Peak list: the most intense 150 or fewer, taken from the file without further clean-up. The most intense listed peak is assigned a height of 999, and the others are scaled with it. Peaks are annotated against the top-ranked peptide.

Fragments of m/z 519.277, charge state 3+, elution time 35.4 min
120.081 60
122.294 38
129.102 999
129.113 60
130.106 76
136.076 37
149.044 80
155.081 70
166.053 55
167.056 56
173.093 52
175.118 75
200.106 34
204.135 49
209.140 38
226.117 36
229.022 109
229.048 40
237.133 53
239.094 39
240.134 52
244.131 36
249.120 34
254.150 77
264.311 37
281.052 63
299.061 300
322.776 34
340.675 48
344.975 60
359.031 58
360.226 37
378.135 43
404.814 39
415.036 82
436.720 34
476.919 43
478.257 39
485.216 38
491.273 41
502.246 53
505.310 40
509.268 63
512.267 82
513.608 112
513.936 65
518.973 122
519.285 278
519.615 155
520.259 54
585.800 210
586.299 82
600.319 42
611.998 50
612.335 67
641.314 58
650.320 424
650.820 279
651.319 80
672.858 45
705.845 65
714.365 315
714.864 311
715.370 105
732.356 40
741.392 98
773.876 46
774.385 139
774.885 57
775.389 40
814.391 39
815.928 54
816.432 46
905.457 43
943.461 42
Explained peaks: 175.118 y1, 340.675 y5^2+, 512.267 y8^2+, 585.800 y9^2+, 650.320 y10^2+, 714.365 y11^2+, 129.102 b2^2+, 905.457 y7-17, 641.314 y10-18^2+, 705.845 y11-17^2+, 513.608 p-17^3+, 120.081 immonium F, 129.113 immonium R, 586.299 y9^2+ 13C, 650.820 y10^2+ 13C, 651.319 y10^2+ 13C2, 714.864 y11^2+ 13C, 715.370 y11^2+ 13C2
Best hit: KKEFTLEFSRDR
Confidence in the match: 99%
Modifications: none; Matched intensity: 48%; Bond coverage: 6 of 11; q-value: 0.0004; Observed mass: 1554.809 Da; Order not shown by the fragments: T5-E7, F8-D11

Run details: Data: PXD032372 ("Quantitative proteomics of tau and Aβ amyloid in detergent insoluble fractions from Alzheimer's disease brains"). Source organism: Homo sapiens. Sample conditions: material: frontal cortex; clinical group: Alzheimer's disease. Protease: Lys-N. MS/MS on Orbitrap Eclipse, fragmentation by HCD.